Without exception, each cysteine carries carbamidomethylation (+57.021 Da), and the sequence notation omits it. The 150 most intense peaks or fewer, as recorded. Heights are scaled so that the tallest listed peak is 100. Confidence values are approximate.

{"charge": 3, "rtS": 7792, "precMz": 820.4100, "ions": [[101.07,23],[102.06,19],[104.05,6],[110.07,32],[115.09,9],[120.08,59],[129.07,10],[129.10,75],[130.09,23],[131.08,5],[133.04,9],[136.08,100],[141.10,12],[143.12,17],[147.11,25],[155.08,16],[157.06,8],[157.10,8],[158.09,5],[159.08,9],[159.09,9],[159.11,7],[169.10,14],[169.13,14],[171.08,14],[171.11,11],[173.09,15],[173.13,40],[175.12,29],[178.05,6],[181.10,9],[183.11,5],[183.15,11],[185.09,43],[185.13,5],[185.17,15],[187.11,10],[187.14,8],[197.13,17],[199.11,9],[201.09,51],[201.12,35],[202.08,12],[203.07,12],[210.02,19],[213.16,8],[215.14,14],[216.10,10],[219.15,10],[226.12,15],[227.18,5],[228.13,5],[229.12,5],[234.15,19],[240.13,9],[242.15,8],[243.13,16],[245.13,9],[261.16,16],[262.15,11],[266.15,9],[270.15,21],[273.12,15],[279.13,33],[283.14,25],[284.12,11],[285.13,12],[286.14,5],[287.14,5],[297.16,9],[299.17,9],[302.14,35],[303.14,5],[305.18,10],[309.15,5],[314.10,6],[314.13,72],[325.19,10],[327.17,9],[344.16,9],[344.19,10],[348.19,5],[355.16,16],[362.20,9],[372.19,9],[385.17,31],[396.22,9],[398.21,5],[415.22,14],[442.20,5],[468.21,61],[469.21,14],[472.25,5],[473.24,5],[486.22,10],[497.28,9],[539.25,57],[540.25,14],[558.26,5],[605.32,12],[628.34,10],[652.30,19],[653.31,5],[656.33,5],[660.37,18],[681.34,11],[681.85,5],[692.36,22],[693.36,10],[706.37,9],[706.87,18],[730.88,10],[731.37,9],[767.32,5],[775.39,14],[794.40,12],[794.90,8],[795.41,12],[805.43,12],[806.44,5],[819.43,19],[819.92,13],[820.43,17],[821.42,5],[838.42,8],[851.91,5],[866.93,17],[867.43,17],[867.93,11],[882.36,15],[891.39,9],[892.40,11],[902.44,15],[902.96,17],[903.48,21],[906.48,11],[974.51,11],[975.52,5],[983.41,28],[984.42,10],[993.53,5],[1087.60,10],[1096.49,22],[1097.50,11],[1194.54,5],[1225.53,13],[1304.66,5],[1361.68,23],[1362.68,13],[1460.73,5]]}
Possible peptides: {"(+42.01)-AAEATAVAGSGAVGGCLAKDGLQQSK": "high, 99%"}
Formula: C101H171N31O38S
Error: -1.6 ppm
Backbone bonds with an ion: 18 of 25
From protein: Choline/ethanolamine kinase (CHKB, Q9Y259)
Protein's organism: Homo sapiens
Neutral mass: 2458.208 Da
Order not fixed by the main ion series: A1-A2, A6-V7, S10-A12, G15-C16, G21-Q23
Ions assigned:
y1+: 147.11
y2+: 234.15
y3+: 362.20
y6+: 660.37
y7+: 775.39
y8+: 903.48
y9+: 974.51
y10+: 1087.60
y12+: 1304.66
y13+: 1361.68
y13++: 681.34
y14+: 1460.73
y14++: 730.88
y17++: 838.42
y18++: 866.93
y19++: 902.44
b2+: 185.09
b3+: 314.13
b4+: 385.17
b5+: 486.22
b7+: 656.33
y1-H2O+: 129.10
y1-NH3+: 130.09
y3-H2O+: 344.19
y3-NH3++: 173.09
y4-H2O+: 472.25
y4-NH3+: 473.24
b5-H2O+: 468.21
b6-H2O+: 539.25
a2+: 157.10
a3+: 286.14
internal-GSG: 202.08
internal-AGS: 216.10
internal-VAG: 228.13
internal-AVA: 242.15
internal-AGSG: 273.12
internal-EAT-H2O: 284.12
internal-GLQ: 299.17
internal-EAT: 302.14
internal-QQS: 344.16
internal-AKDG: 372.19
Q immonium: 101.07
E immonium: 102.06
C(cam) immonium: 133.04
internal-EAT M+1: 303.14
b5-H2O+ M+1: 469.21
b6-H2O+ M+1: 540.25
y14++ M+1: 731.37
y18++ M+1: 867.43
y18++ M+2: 867.93
y9+ M+1: 975.52
y13+ M+1: 1362.68

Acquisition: The sample was sourced from Homo sapiens. Recorded for this sample: material: peripheral blood mononuclear cells; treatment: inflammatory stimulation plus dexamethasone; extract: cytoplasmic proteins. Digestion enzyme: trypsin. The data were collected using HCD fragmentation.